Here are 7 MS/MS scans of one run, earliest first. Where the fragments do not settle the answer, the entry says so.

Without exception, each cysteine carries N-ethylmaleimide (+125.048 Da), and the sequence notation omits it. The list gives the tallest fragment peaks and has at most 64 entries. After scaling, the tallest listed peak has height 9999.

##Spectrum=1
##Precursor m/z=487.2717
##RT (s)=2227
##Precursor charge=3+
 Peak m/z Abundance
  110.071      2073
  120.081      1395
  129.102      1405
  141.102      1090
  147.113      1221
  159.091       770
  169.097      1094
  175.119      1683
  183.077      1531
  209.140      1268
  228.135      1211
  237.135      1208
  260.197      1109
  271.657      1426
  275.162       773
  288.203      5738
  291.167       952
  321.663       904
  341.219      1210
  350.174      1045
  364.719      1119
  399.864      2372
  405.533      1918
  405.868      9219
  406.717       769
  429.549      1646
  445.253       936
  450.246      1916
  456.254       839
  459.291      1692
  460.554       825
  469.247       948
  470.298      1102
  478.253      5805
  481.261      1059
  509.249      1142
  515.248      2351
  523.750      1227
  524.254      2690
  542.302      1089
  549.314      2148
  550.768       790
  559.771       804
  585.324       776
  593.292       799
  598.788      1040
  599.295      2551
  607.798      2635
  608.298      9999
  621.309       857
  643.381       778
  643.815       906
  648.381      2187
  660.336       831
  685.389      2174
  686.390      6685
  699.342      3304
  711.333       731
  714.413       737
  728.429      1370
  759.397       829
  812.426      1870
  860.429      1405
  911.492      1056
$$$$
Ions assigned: 110.07 imm(H), 129.10 y(1)-18, 147.11 y(1), 209.14 a(2), 237.14 b(2), 275.16 b(5)(2+), 291.17 y(3), 321.66 y(6)(2+), 350.17 y(7)(2+), 406.72 y(8)(2+), 450.25 b(4), 456.25 y(9)(2+), 549.31 b(5), 585.32 b(11)(2+), 648.38 b(6), 699.34 y(7), 812.43 y(8), 911.49 y(9)
Top hit: HVNVVVIGHVDSGK
P(correct): 99%
Precursor error: -0.7 ppm | Measured neutral mass: 1458.793 Da

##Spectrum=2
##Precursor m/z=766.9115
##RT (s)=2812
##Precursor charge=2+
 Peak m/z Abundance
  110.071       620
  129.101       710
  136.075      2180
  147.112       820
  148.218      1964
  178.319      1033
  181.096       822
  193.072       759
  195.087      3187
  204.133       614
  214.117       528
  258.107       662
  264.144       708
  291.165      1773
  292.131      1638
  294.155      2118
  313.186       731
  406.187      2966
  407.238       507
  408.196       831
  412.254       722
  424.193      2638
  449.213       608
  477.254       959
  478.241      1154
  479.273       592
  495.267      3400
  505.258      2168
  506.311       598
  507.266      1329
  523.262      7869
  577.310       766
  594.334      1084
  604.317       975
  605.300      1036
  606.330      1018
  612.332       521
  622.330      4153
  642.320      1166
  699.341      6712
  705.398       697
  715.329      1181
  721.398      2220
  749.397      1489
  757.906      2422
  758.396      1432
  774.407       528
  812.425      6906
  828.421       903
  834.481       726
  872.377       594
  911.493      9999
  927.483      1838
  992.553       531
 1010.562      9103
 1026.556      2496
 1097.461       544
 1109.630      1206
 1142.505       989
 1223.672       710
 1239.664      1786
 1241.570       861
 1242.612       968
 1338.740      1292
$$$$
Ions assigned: no ion series assigned
Top hit: none found
Measured neutral mass: 1531.808 Da

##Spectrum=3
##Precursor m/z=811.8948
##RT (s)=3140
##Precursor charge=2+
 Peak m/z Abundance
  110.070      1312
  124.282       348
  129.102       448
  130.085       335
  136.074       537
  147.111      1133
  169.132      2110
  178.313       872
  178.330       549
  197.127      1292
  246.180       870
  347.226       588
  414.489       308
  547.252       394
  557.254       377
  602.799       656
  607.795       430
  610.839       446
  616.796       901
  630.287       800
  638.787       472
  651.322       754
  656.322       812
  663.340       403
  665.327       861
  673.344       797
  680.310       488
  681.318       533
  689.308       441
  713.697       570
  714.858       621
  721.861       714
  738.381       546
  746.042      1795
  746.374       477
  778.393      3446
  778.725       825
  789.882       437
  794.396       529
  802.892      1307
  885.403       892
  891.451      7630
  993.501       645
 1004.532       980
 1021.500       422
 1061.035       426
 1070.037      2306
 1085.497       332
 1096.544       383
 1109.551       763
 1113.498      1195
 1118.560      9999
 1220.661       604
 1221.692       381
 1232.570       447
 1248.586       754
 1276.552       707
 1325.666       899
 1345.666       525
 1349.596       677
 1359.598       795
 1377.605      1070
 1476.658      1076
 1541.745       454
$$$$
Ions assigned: 129.10 y(1)-18, 130.09 y(1)-17, 136.07 imm(Y), 147.11 y(1), 246.18 y(2), 347.23 y(3), 557.25 b(10)(2+), 630.29 b(5), 638.79 b(11)(2+), 680.31 b(12)-18(2+), 689.31 b(12)(2+), 738.38 y(6), 802.89 prec-18(2+), 885.40 b(8), 993.50 y(9), 1085.50 a(10), 1113.50 b(10), 1276.55 b(11), 1359.60 b(12)-18, 1377.61 b(12), 1476.66 b(13)
Top hit: SEEQRPGTPMYTVK
P(correct): 85%
Precursor error: -1.2 ppm | Measured neutral mass: 1621.775 Da

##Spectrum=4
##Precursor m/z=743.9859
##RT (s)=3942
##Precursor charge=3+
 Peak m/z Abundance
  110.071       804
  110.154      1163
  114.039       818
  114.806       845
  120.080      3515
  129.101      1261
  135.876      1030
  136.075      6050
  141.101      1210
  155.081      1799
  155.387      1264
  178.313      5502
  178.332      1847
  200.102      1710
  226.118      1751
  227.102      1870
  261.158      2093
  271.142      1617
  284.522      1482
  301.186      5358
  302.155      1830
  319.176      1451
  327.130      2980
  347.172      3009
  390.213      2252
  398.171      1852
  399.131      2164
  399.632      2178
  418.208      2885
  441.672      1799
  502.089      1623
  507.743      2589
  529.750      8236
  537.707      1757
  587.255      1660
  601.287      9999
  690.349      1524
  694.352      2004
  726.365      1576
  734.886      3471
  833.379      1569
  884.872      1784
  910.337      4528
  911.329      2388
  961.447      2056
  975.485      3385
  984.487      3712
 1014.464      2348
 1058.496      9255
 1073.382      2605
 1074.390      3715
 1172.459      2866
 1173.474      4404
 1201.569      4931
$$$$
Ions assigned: 120.08 imm(F), 129.10 y(1)-18, 136.08 imm(Y), 200.10 b(3), 226.12 int. PAG, 301.19 y(3), 319.18 a(4), 347.17 b(4), 390.21 a(5), 418.21 b(5), 529.75 y(11)(2+), 833.38 y(8), 910.34 b(9), 961.45 y(10), 1058.50 y(11), 1073.38 b(10), 1172.46 b(11)
Top hit: AGAFAPNDIYVPAGNTGMEPGK + an iron(III) ion in place of three protons (+52.911 Da) (site open)
P(correct): 40%
Measured neutral mass: 2228.936 Da

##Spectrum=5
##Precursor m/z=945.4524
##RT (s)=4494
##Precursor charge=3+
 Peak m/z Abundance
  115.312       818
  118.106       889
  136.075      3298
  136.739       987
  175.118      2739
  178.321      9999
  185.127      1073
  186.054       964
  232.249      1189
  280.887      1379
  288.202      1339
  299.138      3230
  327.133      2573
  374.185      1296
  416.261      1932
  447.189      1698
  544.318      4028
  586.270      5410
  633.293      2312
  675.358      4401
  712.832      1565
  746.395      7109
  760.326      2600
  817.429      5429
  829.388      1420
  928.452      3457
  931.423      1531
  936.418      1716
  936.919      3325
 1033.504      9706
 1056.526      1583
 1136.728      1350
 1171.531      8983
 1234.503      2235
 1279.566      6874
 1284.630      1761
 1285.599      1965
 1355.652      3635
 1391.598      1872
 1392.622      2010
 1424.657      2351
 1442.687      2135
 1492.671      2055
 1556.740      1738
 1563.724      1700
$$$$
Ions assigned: 136.08 imm(Y), 175.12 y(1), 185.13 b(2), 288.20 y(2), 416.26 y(3), 544.32 y(4), 586.27 b(12)(2+), 712.83 b(15)-18(2+), 829.39 b(8), 928.45 b(9), 1171.53 b(12), 1284.63 b(13), 1355.65 b(14), 1424.66 b(15)-18, 1442.69 b(15)
Top hit: IAADTHGYVGADIASLCSEAAM[+15.9949]QQIR with an M+2 precursor
P(correct): 85%
Measured neutral mass: 2833.335 Da (M+2 peak)

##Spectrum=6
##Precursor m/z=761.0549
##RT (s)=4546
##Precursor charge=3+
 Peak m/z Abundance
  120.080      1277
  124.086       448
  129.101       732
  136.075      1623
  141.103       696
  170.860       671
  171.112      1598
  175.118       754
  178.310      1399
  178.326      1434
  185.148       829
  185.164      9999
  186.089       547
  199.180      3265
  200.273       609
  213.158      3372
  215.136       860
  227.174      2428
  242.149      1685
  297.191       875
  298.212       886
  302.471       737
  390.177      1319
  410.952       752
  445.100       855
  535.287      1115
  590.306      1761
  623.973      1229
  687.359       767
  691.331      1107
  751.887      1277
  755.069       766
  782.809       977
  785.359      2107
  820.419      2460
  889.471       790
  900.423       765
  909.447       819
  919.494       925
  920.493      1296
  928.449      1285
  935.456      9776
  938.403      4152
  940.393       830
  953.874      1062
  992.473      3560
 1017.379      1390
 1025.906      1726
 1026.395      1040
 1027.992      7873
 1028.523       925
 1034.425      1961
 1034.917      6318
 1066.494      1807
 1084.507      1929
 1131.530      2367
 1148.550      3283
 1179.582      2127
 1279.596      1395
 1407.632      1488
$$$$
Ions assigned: 120.08 imm(F), 136.08 imm(Y), 175.12 y(1), 199.18 a(2), 227.17 b(2), 298.21 b(3), 691.33 int. PSTYEI, 935.46 y(16)(2+), 938.40 y(8), 992.47 y(17)(2+), 1027.99 y(18)(2+), 1066.49 y(9), 1179.58 y(10)
Top hit: ILANPSTYEILKPEDFGMSR
P(correct): 90%
Precursor error: -1.4 ppm | Measured neutral mass: 2280.143 Da

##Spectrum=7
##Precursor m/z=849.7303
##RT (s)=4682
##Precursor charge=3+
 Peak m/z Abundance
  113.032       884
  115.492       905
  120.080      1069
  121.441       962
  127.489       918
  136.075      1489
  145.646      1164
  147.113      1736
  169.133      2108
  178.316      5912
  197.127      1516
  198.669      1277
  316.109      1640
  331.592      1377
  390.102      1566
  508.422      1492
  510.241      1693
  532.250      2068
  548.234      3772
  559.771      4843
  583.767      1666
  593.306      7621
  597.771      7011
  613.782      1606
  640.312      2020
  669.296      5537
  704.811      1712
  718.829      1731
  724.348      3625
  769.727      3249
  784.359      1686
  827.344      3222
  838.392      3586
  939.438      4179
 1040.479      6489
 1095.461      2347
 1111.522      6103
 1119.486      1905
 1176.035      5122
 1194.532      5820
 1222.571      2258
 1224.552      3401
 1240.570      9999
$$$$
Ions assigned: 136.08 imm(Y), 147.11 y(1), 169.13 a(2), 197.13 b(2), 532.25 b(10)(2+), 593.31 y(4), 597.77 b(11)(2+), 718.83 b(13)(2+), 724.35 y(5), 784.36 y(20)(3+), 838.39 y(6), 939.44 y(7), 1040.48 y(8), 1111.52 y(9), 1119.49 y(19)(2+), 1176.04 y(20)(2+), 1194.53 b(11), 1224.55 y(21)(2+), 1240.57 y(10)
Top hit: VPISGWHGDNMIEATTNMPWYK
P(correct): 99%
Precursor error: -1.2 ppm | Measured neutral mass: 2546.169 Da

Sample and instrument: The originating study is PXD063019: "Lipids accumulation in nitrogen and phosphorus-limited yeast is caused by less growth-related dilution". The study's record names Yarrowia lipolytica and Rhodotorula toruloides. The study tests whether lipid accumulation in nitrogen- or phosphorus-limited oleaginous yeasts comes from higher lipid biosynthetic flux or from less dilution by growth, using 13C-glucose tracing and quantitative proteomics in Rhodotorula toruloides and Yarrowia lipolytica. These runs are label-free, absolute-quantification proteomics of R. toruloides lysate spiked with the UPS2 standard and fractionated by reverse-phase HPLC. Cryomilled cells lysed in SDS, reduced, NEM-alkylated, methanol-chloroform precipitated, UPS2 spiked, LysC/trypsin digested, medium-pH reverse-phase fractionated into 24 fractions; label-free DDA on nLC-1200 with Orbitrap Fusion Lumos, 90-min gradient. Sample details: strain: IFO0880; material: cells; method: label-free data-dependent acquisition, Orbitrap Fusion Lumos. Peptides were generated by digestion with trypsin. Frag. method: HCD.